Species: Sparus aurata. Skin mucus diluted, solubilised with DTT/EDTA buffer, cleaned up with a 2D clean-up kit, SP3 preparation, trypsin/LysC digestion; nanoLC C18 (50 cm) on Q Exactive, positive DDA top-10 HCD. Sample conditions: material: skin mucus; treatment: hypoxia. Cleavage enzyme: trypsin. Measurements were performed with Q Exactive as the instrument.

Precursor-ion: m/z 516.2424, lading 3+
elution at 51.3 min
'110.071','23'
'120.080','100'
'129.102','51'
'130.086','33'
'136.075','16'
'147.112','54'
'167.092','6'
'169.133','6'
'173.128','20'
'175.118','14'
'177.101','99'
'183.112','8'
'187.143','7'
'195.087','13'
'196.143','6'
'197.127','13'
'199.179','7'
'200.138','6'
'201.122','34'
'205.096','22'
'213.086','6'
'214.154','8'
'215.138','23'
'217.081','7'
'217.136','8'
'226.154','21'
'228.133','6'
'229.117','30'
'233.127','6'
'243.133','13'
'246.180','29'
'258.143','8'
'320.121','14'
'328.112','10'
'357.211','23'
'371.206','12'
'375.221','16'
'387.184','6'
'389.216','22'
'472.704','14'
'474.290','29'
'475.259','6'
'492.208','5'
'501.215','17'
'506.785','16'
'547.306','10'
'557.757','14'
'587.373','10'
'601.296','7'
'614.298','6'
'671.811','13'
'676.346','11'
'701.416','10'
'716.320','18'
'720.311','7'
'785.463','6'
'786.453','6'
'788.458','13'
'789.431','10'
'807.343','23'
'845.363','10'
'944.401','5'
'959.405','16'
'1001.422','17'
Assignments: y(1) +K at 147.112 | y(6) at 720.311 | y(7) +S at 807.343 | y(8) +H at 944.401 | y(8) 2+ at 472.704 | y(9) +G at 1001.422 | y(9) 2+ at 501.215 | y(10) 2+ +I at 557.757 | y(11) 2+ +L at 614.298 | y(12) 2+ +D at 671.811 | b(2) +GF at 205.096 | b(3) +D at 320.121 | y(1)-H2O at 129.102 | y(1)-NH3 at 130.086 | y(2)-H2O at 258.143 | y(3)-NH3 at 387.184 | y(9)-H2O 2+ at 492.208 | a(2) at 177.101 | int GH-CO at 167.092 | int GH at 195.087 | int DL-CO at 201.122 | int DL at 229.117 | imm. H at 110.071 | imm. F at 120.080
Candidate: GFDLIGHSNSDQEK
Match probability: 99%
Also possible: n/a
PTMs: none | Formula: C65H99N19O25 | Error: -0.4 ppm | Cleavages seen: 8 of 13 | From protein: Rho guanine nucleotide exchange factor (GEF) 1 (arhgef1, A0A671WCT3) | Protein positions: 978-991 | Taxon: Sparus aurata | Measured neutral mass: 1545.705 Da | Stretches of unproven order: G1-F2, N9-E13
Probably co-isolated: KPYPDDENLVEVK (3+), giving b(2) at 226.154 | y(2) at 246.180 | y(3) at 375.221 | b(3) at 389.216 | y(4) at 474.290 | y(5) at 587.373 | b(5) at 601.296 | y(6) at 701.416 | b(6) at 716.320 | b(7) at 845.363 | b(8) at 959.405